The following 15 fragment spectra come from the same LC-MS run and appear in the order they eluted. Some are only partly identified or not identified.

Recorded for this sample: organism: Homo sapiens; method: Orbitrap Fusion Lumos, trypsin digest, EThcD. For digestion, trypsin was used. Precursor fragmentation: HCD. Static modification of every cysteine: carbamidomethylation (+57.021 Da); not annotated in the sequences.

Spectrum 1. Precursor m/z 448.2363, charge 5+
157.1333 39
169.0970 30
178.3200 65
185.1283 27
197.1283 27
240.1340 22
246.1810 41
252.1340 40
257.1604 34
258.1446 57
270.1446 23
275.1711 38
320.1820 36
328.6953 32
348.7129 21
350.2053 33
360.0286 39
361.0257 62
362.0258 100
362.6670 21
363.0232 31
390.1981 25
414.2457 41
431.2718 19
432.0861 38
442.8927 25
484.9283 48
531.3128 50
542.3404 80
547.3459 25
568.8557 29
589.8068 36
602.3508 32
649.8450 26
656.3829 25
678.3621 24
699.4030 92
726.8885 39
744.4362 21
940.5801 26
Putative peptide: LAPATSQDPGTGHHHLLIDQK picked at isotope +1 (strong)
Intensity explained: 29%; Bonds covered: 6 of 20
Identified fragments: 157.1333 -> a2, 185.1283 -> b2, 240.1340 -> internal APA, 252.1340 -> internal PAT-H2O, 257.1604 -> y2-H2O, 258.1446 -> y2-NH3, 270.1446 -> internal PAT, 275.1711 -> y2, 390.1981 -> y3, 484.9283 -> y13^3, 649.8450 -> y11^2, 678.3621 -> y12^2, 726.8885 -> y13^2

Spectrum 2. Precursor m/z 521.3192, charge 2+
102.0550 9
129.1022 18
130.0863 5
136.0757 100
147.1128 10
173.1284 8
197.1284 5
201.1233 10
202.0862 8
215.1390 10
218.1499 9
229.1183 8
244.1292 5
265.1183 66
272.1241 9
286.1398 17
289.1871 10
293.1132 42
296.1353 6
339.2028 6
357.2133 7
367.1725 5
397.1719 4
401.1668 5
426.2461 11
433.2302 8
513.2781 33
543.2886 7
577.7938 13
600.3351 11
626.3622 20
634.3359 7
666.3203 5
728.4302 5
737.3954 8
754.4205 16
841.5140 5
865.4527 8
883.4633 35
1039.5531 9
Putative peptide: SIIKPDAVAK (strong)
Precursor error: +0.8 ppm; Intensity explained: 14%; Bonds covered: 5 of 9
Identified fragments: 129.1022 -> y1-H2O, 130.0863 -> y1-NH3, 147.1128 -> y1, 173.1284 -> a2, 201.1233 -> b2, 218.1499 -> y2, 600.3351 -> y6, 728.4302 -> y7, 841.5140 -> y8

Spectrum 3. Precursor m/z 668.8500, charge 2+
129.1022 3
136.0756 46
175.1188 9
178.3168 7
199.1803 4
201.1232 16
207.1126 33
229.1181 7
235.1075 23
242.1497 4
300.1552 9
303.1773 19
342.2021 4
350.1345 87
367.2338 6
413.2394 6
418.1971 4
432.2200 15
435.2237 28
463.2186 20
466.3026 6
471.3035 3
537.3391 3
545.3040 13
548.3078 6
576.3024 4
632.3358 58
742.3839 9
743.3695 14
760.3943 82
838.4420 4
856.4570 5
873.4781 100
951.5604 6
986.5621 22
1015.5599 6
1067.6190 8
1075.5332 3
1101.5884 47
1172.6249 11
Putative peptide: YADILQSIEQR picked at isotope +1 (very strong)
Intensity explained: 92%; Bonds covered: 10 of 10
Identified fragments: 136.0756 -> immonium Y, 175.1188 -> y1, 201.1232 -> internal SI, 207.1126 -> a2, 229.1181 -> internal DI, 235.1075 -> b2, 242.1497 -> internal LQ, 300.1552 -> internal ADI, 303.1773 -> y2, 342.2021 -> internal DIL, 350.1345 -> b3, 413.2394 -> internal ADIL, 432.2200 -> y3, 435.2237 -> a4, 463.2186 -> b4, 545.3040 -> y4, 548.3078 -> a5, 576.3024 -> b5, 632.3358 -> y5, 742.3839 -> y6-H2O, 743.3695 -> y6-NH3, 760.3943 -> y6, 856.4570 -> y7-NH3, 873.4781 -> y7, 986.5621 -> y8, 1101.5884 -> y9, 1172.6249 -> y10

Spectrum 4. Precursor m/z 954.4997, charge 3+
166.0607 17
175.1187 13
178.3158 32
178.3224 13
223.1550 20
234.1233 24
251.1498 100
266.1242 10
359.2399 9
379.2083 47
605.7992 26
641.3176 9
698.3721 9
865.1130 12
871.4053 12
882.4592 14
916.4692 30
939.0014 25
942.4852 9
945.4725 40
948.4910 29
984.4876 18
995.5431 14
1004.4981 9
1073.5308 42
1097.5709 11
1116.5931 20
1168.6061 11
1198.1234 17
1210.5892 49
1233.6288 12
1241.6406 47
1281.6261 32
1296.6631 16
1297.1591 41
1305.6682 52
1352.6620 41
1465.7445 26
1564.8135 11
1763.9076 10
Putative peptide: LHQSYNQILAQVLAAHQSNNAAEALR picked at isotope +1 (very strong)
Intensity explained: 87%; Bonds covered: 18 of 25
Identified fragments: 175.1187 -> y1, 223.1550 -> a2, 251.1498 -> b2, 266.1242 -> internal HQ, 359.2399 -> y3, 379.2083 -> b3, 605.7992 -> y11^2, 641.3176 -> y12^2, 698.3721 -> b12^2, 871.4053 -> b7, 882.4592 -> y17^2, 916.4692 -> y25^3, 939.0014 -> y18^2, 945.4725 -> y9, 948.4910 -> precursor-NH3^3, 984.4876 -> b8, 995.5431 -> y19^2, 1073.5308 -> y10, 1097.5709 -> b9, 1116.5931 -> y21^2, 1168.6061 -> b10, 1198.1234 -> y22^2, 1210.5892 -> y11, 1241.6406 -> y23^2, 1281.6261 -> y12, 1296.6631 -> b11, 1297.1591 -> y24-NH3^2, 1305.6682 -> y24^2, 1352.6620 -> y13, 1465.7445 -> y14, 1564.8135 -> y15, 1763.9076 -> y17

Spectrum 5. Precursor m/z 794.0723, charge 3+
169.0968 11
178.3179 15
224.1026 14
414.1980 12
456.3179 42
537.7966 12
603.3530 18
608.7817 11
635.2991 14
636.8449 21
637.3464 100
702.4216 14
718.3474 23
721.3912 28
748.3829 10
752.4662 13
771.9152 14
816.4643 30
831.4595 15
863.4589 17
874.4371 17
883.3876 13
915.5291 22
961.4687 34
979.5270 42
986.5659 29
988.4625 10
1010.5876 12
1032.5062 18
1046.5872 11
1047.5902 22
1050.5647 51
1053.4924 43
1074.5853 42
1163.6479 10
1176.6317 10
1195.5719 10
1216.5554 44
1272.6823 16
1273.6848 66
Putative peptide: MPHQAGFNLGYIAYNVM[Oxidation]PVIK picked at isotope +1 (strong)
Intensity explained: 40%; Bonds covered: 9 of 20
Identified fragments: 456.3179 -> y4, 603.3530 -> y5, 608.7817 -> b11^2, 702.4216 -> y6, 752.4662 -> y7-CH4SO, 816.4643 -> y7, 883.3876 -> b8, 915.5291 -> y8-CH4SO, 979.5270 -> y8, 986.5659 -> y9-CH4SO, 1050.5647 -> y9, 1053.4924 -> b10, 1163.6479 -> y10, 1216.5554 -> b11

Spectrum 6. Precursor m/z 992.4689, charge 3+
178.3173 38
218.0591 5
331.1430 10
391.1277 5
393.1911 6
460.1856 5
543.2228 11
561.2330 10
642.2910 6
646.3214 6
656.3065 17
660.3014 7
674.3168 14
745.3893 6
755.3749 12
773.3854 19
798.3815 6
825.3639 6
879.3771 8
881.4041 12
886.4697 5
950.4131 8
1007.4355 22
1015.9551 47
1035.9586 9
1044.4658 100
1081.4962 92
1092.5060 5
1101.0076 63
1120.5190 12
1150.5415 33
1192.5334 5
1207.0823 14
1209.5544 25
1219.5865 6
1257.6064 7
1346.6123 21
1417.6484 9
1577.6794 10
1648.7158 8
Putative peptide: LGCETIVLGPGDIACAHQPGEYLEMSR picked at isotope +2 (weak); LGCETLVLGPGDIACAHQPGEYLEMSR picked at isotope +2 (weak)
Identified fragments for the leading candidate: 218.0591 -> internal GC, 331.1430 -> b3, 391.1277 -> internal CET, 393.1911 -> y3, 460.1856 -> b4, 543.2228 -> b5-H2O, 561.2330 -> b5, 646.3214 -> a6, 656.3065 -> b6-H2O, 674.3168 -> b6, 745.3893 -> a7, 755.3749 -> b7-H2O, 773.3854 -> b7, 798.3815 -> y6, 881.4041 -> y15^2, 886.4697 -> b8, 1007.4355 -> y18-NH3^2, 1015.9551 -> y18^2, 1035.9586 -> y19-NH3^2, 1044.4658 -> y19^2, 1081.4962 -> y9, 1101.0076 -> y20^2, 1150.5415 -> y21^2, 1192.5334 -> y10-NH3, 1207.0823 -> y22^2, 1209.5544 -> y10, 1257.6064 -> y23^2, 1346.6123 -> y11, 1417.6484 -> y12, 1577.6794 -> y13, 1648.7158 -> y14

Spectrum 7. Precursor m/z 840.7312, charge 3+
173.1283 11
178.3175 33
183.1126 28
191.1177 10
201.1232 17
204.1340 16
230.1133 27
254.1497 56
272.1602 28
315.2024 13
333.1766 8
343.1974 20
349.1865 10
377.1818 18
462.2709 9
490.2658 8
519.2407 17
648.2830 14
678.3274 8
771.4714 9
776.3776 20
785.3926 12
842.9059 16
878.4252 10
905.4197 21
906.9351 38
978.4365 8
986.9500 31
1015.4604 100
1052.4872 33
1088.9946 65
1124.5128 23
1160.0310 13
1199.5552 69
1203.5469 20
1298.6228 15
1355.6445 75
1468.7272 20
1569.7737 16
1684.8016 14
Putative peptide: ISAAFGCGADTLGVFFEKEGEEGK picked at isotope +1 (very strong)
Intensity explained: 94%; Bonds covered: 21 of 23
Identified fragments: 173.1283 -> a2, 183.1126 -> b2-H2O, 201.1232 -> b2, 204.1340 -> y2, 230.1133 -> internal SAA, 254.1497 -> b3-H2O, 272.1602 -> b3, 315.2024 -> a4, 333.1766 -> y3, 343.1974 -> b4, 377.1818 -> internal SAAF, 462.2709 -> a5, 490.2658 -> b5, 519.2407 -> y5, 648.2830 -> y6, 678.3274 -> y12^2, 776.3776 -> y7, 785.3926 -> y14^2, 842.9059 -> y15^2, 878.4252 -> y16^2, 905.4197 -> y8, 906.9351 -> y17^2, 978.4365 -> y18-NH3^2, 986.9500 -> y18^2, 1015.4604 -> y19^2, 1052.4872 -> y9, 1088.9946 -> y20^2, 1124.5128 -> y21^2, 1160.0310 -> y22^2, 1199.5552 -> y10, 1203.5469 -> y23^2, 1298.6228 -> y11, 1355.6445 -> y12, 1468.7272 -> y13, 1569.7737 -> y14, 1684.8016 -> y15

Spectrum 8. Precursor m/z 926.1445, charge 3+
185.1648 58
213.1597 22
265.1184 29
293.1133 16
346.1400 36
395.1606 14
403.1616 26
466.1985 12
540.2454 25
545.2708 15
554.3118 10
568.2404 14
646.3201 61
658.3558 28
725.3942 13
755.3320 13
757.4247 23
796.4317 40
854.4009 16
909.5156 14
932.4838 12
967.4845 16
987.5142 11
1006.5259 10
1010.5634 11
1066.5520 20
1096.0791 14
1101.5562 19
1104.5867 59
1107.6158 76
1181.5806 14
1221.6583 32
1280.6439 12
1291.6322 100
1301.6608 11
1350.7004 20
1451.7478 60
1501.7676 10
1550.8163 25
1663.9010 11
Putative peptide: EYAGFPVGGSFLVTENPTIAEQHLAK picked at isotope +1 (weak); EYAGFPVGGSFLVTENPTLAEQHLAK picked at isotope +1 (very weak)
Identified fragments for the leading candidate: 185.1648 -> internal LV-CO, 213.1597 -> internal LV, 265.1184 -> a2, 293.1133 -> b2, 346.1400 -> b3-H2O, 403.1616 -> b4-H2O, 540.2454 -> a5, 545.2708 -> internal PVGGSF, 554.3118 -> y10^2, 568.2404 -> b5, 725.3942 -> y6, 796.4317 -> y7, 909.5156 -> y8, 1006.5259 -> y19^2, 1010.5634 -> y9, 1096.0791 -> y21-NH3^2, 1104.5867 -> y21^2, 1107.6158 -> y10, 1221.6583 -> y11, 1350.7004 -> y12, 1451.7478 -> y13, 1550.8163 -> y14, 1663.9010 -> y15

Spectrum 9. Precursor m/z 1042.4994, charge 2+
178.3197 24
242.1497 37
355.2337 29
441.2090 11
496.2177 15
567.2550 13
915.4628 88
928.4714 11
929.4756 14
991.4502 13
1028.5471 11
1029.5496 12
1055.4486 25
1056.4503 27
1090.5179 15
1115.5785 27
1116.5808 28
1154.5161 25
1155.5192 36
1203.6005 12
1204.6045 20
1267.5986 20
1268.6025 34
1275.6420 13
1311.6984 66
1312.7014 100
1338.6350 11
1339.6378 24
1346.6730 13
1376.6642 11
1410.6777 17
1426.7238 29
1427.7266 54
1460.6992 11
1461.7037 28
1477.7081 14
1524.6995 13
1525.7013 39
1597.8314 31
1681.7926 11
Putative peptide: SVNTGVDAALVDEMLASM[Oxidation]SR picked at isotope +2 (strong)
Intensity explained: 40%; Bonds covered: 7 of 19
Identified fragments: 441.2090 -> b5-H2O, 496.2177 -> y4, 567.2550 -> y5, 928.4714 -> b10, 929.4756 -> b10+i, 991.4502 -> y9-CH4SO, 1055.4486 -> y9, 1056.4503 -> y9+i, 1090.5179 -> y10-CH4SO, 1154.5161 -> y10, 1155.5192 -> y10+i, 1203.6005 -> y11-CH4SO, 1204.6045 -> y11-CH4SO+i, 1267.5986 -> y11, 1268.6025 -> y11+i, 1338.6350 -> y12, 1339.6378 -> y12+i, 1460.6992 -> y14-CH4SO, 1461.7037 -> y14-CH4SO+i, 1524.6995 -> y14, 1525.7013 -> y14+i

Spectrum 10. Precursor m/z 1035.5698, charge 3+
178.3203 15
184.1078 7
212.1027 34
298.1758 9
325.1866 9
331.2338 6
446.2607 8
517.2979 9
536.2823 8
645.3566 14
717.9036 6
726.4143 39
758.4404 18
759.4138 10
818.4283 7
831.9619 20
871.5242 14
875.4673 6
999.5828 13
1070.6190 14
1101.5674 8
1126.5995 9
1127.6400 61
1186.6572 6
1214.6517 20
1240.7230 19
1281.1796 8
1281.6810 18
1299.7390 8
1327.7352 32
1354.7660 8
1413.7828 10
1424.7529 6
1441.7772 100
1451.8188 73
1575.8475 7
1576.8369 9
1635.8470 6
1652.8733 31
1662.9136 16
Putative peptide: TTIWTRPTGSLLNPNPNLGAQLLQADLAK picked at isotope +1 (moderate); TTLWTRPTGSLLNPNPNLGAQLLQADLAK picked at isotope +1 (very weak)
Identified fragments for the leading candidate: 184.1078 -> internal NP-CO, 212.1027 -> internal NP, 298.1758 -> b3-H2O, 325.1866 -> internal LNP, 331.2338 -> y3, 446.2607 -> y4, 517.2979 -> y5, 536.2823 -> internal PNPNL, 645.3566 -> y6, 717.9036 -> y14-NH3^2, 726.4143 -> y14^2, 758.4404 -> y7, 759.4138 -> b6, 818.4283 -> b15-NH3^2, 831.9619 -> y16^2, 871.5242 -> y8, 875.4673 -> b16^2, 999.5828 -> y9, 1070.6190 -> y10, 1101.5674 -> b10, 1127.6400 -> y11, 1186.6572 -> a11, 1214.6517 -> b11, 1240.7230 -> y12, 1299.7390 -> a12, 1327.7352 -> b12, 1354.7660 -> y13, 1413.7828 -> a13, 1424.7529 -> b13-NH3, 1441.7772 -> b13, 1451.8188 -> y14, 1635.8470 -> b15-NH3, 1652.8733 -> b15, 1662.9136 -> y16

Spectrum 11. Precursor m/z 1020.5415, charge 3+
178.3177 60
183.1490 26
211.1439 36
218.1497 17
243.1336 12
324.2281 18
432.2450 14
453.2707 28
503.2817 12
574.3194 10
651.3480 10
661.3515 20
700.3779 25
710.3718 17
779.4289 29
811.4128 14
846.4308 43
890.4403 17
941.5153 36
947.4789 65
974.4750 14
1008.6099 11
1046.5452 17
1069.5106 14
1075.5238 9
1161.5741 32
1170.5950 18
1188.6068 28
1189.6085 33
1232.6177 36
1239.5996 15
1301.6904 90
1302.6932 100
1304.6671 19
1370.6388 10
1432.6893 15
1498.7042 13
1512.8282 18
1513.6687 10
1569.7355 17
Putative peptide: MVAGTTHLYTLLPIIEAADVTGQSAADVAK picked at isotope +3 (very strong)
Intensity explained: 72%; Bonds covered: 16 of 29
Identified fragments: 183.1490 -> internal LP-CO, 211.1439 -> internal LP, 218.1497 -> y2, 243.1336 -> internal IE, 324.2281 -> internal LLP, 432.2450 -> y4, 453.2707 -> internal PIIE, 503.2817 -> y5, 574.3194 -> y6, 651.3480 -> b12^2, 661.3515 -> y7, 811.4128 -> b8, 846.4308 -> y9, 947.4789 -> y10, 974.4750 -> b9, 1046.5452 -> y11, 1075.5238 -> b10, 1161.5741 -> y12, 1170.5950 -> b11-H2O, 1188.6068 -> b11, 1189.6085 -> b11+i, 1232.6177 -> y13, 1301.6904 -> b12, 1302.6932 -> b12+i, 1304.6671 -> b26-NH3^2, 1432.6893 -> y15

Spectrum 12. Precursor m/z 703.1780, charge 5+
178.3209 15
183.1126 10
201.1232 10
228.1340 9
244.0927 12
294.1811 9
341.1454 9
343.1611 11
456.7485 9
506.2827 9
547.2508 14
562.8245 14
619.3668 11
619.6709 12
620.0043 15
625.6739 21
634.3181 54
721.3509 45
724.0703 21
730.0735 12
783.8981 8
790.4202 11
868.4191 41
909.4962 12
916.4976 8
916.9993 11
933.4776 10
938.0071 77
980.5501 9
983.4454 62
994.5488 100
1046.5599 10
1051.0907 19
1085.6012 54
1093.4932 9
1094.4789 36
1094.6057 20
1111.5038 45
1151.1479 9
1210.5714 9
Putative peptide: RLNKDDAVVLLVDHQTGLISLVQDFSPNEFK picked at isotope +1 (very strong)
Intensity explained: 85%; Bonds covered: 16 of 30
Identified fragments: 183.1126 -> internal IS-H2O, 201.1232 -> internal IS, 228.1340 -> internal LN, 244.0927 -> internal QD, 294.1811 -> y2, 341.1454 -> internal PNE, 343.1611 -> internal VQD, 456.7485 -> b8^2, 506.2827 -> b9^2, 547.2508 -> y9-H2O^2, 562.8245 -> b10^2, 619.3668 -> b11^2, 625.6739 -> b17^3, 634.3181 -> y5, 721.3509 -> y6, 730.0735 -> b20^3, 868.4191 -> y7, 909.4962 -> b16^2, 938.0071 -> b17^2, 983.4454 -> y8, 994.5488 -> b18^2, 1051.0907 -> b19^2, 1085.6012 -> b20-H2O^2, 1093.4932 -> y9-H2O, 1094.4789 -> y9-NH3, 1094.6057 -> b20^2, 1111.5038 -> y9, 1151.1479 -> b21^2, 1210.5714 -> y10

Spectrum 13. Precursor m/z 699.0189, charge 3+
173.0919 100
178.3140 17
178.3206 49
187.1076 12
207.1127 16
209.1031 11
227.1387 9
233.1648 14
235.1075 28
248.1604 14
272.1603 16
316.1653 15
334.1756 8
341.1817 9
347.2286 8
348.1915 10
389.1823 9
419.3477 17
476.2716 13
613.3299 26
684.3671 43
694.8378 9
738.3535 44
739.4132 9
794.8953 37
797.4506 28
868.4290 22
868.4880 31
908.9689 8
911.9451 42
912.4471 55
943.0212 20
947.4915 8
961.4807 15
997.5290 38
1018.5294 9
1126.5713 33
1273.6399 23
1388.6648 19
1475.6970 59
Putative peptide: TAVSFISDFEEAIAHEVTK picked at isotope +1 (very strong)
Intensity explained: 81%; Bonds covered: 16 of 18
Identified fragments: 173.0919 -> b2, 187.1076 -> internal VS, 207.1127 -> internal SF-CO, 209.1031 -> internal AH, 235.1075 -> internal SF, 248.1604 -> y2, 272.1603 -> b3, 334.1756 -> y6-NH3^2, 341.1817 -> b4-H2O, 347.2286 -> y3, 348.1915 -> internal SFI, 476.2716 -> y4, 613.3299 -> y5, 684.3671 -> y6, 694.8378 -> y12^2, 738.3535 -> y13^2, 794.8953 -> y14^2, 797.4506 -> y7, 868.4290 -> y15^2, 868.4880 -> y8, 911.9451 -> y16^2, 912.4471 -> y16^2+i, 961.4807 -> y17^2, 997.5290 -> y9, 1126.5713 -> y10, 1273.6399 -> y11, 1388.6648 -> y12, 1475.6970 -> y13

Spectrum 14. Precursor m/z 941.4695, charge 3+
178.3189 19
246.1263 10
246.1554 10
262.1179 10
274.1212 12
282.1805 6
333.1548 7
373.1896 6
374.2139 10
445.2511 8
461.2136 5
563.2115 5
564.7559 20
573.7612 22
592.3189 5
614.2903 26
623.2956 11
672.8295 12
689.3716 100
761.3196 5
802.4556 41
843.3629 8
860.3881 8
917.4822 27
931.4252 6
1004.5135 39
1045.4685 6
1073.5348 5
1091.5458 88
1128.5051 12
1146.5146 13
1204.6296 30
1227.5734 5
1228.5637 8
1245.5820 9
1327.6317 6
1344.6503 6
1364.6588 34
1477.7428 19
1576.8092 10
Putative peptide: FNAQANDVANTVVLCISSDLPFAQAR picked at isotope +1 (very strong)
Intensity explained: 82%; Bonds covered: 21 of 25
Identified fragments: 246.1263 -> internal LC-CO, 246.1554 -> y2, 262.1179 -> b2, 274.1212 -> internal LC, 333.1548 -> b3, 373.1896 -> internal VLC, 374.2139 -> y3, 445.2511 -> y4, 461.2136 -> b4, 592.3189 -> y5, 689.3716 -> y6, 761.3196 -> b7, 802.4556 -> y7, 843.3629 -> b8-NH3, 860.3881 -> b8, 917.4822 -> y8, 931.4252 -> b9, 1004.5135 -> y9, 1045.4685 -> b10, 1073.5348 -> y10-H2O, 1091.5458 -> y10, 1128.5051 -> b11-H2O, 1146.5146 -> b11, 1204.6296 -> y11, 1227.5734 -> b12-H2O, 1228.5637 -> b12-NH3, 1245.5820 -> b12, 1327.6317 -> b13-NH3, 1344.6503 -> b13, 1364.6588 -> y12, 1477.7428 -> y13, 1576.8092 -> y14

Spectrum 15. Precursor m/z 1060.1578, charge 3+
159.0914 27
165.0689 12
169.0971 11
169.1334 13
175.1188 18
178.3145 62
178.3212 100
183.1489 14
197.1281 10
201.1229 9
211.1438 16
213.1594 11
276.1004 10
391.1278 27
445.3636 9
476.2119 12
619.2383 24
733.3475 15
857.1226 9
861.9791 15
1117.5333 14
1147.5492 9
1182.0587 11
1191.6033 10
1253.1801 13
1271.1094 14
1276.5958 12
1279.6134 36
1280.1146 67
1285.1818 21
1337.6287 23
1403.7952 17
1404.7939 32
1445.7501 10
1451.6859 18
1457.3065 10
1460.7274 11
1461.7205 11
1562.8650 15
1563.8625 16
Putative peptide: M[Oxidation]QDLDPVETQ[Deamidated]EWLDALESVLDKEGEDR picked at isotope +1 (moderate); M[Oxidation]QDLDPVETQEWLDALESVLDKEGEDR picked at isotope +2 (very weak)
Identified fragments for the leading candidate: 159.0914 -> immonium W, 175.1188 -> y1, 276.1004 -> b2, 391.1278 -> b3, 476.2119 -> y4, 619.2383 -> b5, 733.3475 -> y6, 1117.5333 -> y19^2, 1147.5492 -> y10, 1182.0587 -> y20^2, 1271.1094 -> y22-H2O^2, 1276.5958 -> y11, 1280.1146 -> y22^2, 1337.6287 -> y23^2, 1451.6859 -> y25^2, 1460.7274 -> y13, 1461.7205 -> y13+i